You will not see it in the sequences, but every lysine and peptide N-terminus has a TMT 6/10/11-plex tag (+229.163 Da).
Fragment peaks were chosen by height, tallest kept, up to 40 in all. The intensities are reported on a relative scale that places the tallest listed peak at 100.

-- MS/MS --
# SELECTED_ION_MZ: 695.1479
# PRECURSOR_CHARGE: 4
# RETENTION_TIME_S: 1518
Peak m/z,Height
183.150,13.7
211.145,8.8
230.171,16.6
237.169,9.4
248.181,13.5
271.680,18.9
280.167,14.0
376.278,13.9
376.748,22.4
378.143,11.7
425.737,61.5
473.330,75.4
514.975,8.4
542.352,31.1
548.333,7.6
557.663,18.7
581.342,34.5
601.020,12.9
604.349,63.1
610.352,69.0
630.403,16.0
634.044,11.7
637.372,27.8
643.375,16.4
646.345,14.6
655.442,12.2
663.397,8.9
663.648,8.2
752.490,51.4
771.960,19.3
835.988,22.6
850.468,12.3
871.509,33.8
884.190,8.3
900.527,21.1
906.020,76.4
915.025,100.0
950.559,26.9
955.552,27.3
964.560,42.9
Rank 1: GKEKEPGEQASVPLS[Phospho]PK, probability 0.99
Mods: phosphorylation on S15 | Calculated mass: 2776.5547 Da | Error: +2.8 ppm | Intensity explained: 78% | Cleavages seen: 8 of 16 | Protein's organism: Homo sapiens | Order taken from the database: G1-E5, P6-E8, P13-S15
Matched peaks:
183.150: internal PL-CO
211.145: internal PL
230.171: tag ion
237.169: y2²⁺
271.680: y3-H3PO4²⁺
376.278: y1
376.748: y5-H3PO4²⁺
378.143: internal PLS[Phospho]
425.737: y5²⁺
473.330: y2
514.975: b8³⁺
542.352: y3-H3PO4
557.663: b9³⁺
581.342: b10³⁺
610.352: b11³⁺
630.403: b5²⁺
643.375: b12³⁺
655.442: y4-H3PO4
752.490: y5-H3PO4
771.960: b8²⁺
835.988: b9²⁺
850.468: y5
871.509: b10²⁺
906.020: b11-H2O²⁺
915.025: b11²⁺
955.552: b12-H2O²⁺
964.560: b12²⁺

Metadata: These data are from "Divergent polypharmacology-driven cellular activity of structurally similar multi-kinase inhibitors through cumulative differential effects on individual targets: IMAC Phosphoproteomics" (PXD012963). The material is from Homo sapiens. Sample details: strain: NCI-H1155; material: cells; health: lung cancer cell line; dose: 1 µM; time: 3 h; extract: IMAC phosphopeptide enrichment; tmt channels: DMSO vehicle, foretinib, cabozantinib (duplicates each). Proteins were digested with trypsin. The instrument used was Q Exactive.